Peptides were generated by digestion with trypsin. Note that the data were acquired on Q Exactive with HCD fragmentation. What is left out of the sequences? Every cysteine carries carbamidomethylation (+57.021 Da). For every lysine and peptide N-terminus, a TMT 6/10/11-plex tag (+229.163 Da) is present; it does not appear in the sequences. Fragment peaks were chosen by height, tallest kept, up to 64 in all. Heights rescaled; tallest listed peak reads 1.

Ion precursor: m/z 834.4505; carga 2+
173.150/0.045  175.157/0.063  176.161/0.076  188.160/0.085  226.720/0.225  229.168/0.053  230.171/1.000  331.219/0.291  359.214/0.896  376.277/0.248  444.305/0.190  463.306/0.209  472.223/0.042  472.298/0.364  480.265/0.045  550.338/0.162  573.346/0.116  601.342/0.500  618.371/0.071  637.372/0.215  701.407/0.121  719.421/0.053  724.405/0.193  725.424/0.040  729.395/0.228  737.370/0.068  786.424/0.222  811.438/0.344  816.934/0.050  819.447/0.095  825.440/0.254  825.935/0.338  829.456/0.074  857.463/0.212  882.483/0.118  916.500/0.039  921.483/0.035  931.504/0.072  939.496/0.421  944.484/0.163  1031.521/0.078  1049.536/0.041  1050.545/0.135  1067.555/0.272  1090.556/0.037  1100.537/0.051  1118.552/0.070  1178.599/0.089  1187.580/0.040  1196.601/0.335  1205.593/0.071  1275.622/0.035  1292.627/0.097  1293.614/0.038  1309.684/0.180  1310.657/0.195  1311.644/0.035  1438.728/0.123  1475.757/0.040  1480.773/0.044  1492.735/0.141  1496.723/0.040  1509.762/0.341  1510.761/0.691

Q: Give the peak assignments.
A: 376.277 [y_1 +K], 463.306 [y_2 +S], 550.338 [y_3 +S], 637.372 [y_4 +S], 724.405 [y_5 +S], 811.438 [y_6 +S], 882.483 [y_7 +A], 939.496 [y_8 +G], 1067.555 [y_9 +Q], 1196.601 [y_10 +E], 1309.684 [y_11 +I], 359.214 [b_1 +E], 472.298 [b_2 +I], 601.342 [b_3 +E], 729.395 [b_4 +Q], 786.424 [b_5 +G], 857.463 [b_6 +A], 944.484 [b_7 +S], 1031.521 [b_8 +S], 1118.552 [b_9 +S], 1205.593 [b_10 +S], 1292.627 [b_11 +S], 921.483 [y_8-H2O], 1049.536 [y_9-H2O], 1050.545 [y_9-NH3], 1178.599 [y_10-H2O], 1100.537 [b_9-H2O], 1187.580 [b_10-H2O], 331.219 [a_1], 444.305 [a_2], 573.346 [a_3], 701.407 [a_4], 829.456 [a_6], 916.500 [a_7], 1090.556 [a_9], 825.440 [p-H2O++], 825.935 [p-NH3++], 230.171 [whole tag], 1293.614 [b_11 isotope]

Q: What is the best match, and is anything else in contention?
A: EIEQGASSSSSK - almost certain